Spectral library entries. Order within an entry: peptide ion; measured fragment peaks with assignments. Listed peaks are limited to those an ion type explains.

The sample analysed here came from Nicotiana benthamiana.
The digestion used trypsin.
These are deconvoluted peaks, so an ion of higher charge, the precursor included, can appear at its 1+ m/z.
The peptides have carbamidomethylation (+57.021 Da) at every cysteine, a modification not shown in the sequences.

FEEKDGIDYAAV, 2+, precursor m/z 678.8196
102.055 6 immonium E
118.086 24 y1
120.081 50 immonium F
136.076 100 immonium Y
143.081 12 AA internal
189.123 48 y2
207.113 6 YA-CO internal
235.108 9 YA internal
249.123 19 a2
277.118 19 b2
350.136 11 DYA internal
819.387 10 b7
934.414 91 b8
1069.482 29 a9
1097.475 45 b9
1140.520 15 a10
1168.516 29 b10
Estimated confidence: 99%